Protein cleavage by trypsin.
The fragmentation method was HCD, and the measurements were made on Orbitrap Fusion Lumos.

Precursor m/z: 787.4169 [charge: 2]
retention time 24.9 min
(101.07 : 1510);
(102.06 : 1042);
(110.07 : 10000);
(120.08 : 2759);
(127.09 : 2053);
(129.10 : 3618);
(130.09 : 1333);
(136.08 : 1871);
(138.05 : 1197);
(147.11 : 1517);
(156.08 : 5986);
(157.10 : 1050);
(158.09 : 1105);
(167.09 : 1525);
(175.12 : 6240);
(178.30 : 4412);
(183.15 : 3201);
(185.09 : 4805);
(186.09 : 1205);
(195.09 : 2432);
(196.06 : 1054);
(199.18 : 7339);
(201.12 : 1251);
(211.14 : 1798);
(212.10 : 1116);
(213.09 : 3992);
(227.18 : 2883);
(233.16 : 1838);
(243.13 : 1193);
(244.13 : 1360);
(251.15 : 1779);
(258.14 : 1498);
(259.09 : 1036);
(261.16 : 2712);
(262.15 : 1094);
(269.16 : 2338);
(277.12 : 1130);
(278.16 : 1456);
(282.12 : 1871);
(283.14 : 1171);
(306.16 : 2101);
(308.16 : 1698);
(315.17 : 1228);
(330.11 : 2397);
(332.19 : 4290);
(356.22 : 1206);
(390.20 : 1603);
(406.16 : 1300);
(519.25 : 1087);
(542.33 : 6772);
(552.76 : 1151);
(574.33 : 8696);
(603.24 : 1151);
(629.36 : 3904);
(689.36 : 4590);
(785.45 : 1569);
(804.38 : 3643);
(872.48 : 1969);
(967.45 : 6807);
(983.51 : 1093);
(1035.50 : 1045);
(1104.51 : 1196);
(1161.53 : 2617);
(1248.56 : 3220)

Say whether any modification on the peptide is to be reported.
Yes. On the peptide: oxidation on M5.

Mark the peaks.
101.07 [imm(Q)], 102.06 [imm(E)], 129.10 [y1-H2O], 130.09 [y1-NH3], 147.11 [y1], 199.18 [a2], 227.18 [b2], 244.13 [internal SGV], 258.14 [y2-NH3], 315.17 [y3-NH3], 332.19 [y3], 356.22 [b3], 542.33 [y5], 629.36 [y6], 785.45 [y8], 872.48 [y9], 983.51 [y10-NH3]

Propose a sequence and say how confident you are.
LIEAM[Oxidation]QSGVSPIGQK
Confidence in the match: confident
Alternatives: none found

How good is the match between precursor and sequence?
We calculate m/z 787.4163, so the error is +0.7 ppm.